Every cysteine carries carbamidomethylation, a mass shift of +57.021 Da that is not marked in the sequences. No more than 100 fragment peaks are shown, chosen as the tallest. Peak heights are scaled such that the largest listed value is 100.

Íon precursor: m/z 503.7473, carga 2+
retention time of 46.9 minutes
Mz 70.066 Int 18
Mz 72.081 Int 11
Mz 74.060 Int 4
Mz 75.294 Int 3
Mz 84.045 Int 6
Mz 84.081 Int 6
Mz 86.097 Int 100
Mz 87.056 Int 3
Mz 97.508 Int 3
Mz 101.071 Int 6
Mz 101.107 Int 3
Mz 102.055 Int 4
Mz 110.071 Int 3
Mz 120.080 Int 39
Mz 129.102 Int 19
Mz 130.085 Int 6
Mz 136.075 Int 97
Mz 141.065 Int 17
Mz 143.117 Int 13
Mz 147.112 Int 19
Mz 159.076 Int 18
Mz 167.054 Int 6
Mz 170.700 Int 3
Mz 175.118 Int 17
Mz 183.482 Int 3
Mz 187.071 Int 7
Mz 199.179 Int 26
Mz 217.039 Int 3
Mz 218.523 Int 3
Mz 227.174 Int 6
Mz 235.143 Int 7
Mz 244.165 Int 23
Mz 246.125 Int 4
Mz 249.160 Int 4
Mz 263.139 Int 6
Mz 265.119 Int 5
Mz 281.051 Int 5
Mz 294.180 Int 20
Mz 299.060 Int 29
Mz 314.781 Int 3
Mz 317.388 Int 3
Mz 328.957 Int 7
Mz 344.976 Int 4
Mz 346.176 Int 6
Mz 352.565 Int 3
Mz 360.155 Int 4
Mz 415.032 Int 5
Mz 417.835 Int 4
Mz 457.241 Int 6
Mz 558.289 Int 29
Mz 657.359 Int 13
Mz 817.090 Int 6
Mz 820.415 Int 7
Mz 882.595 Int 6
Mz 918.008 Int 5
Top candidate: ADYVTYFK
Conf.: 99%
Modifications: none
Molecular formula: C49H67N9O14
Mass error: -0.7 ppm
Share of listed intensity explained: 44%
Cleavages seen: 6 of 7
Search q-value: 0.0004
Neutral mass: 1005.480 Da
Stretches of unproven order: A1-D2
Fragment annotation:
y1	147.112
y2	294.180
y3	457.241
y4	558.289
y5	657.359
y6	820.415
b2	187.071
y1-H2O	129.102
y1-NH3	130.085
a2	159.076
immonium V	72.081
immonium T	74.060
immonium K-NH3	84.081
immonium K	101.107
immonium F	120.080
immonium Y	136.075

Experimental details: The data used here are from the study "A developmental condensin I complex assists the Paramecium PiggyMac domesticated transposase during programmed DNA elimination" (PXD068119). Biological source: Paramecium tetraurelia. The digesting enzyme was trypsin. The experiment used timsTOF Pro 2 as its mass spectrometer.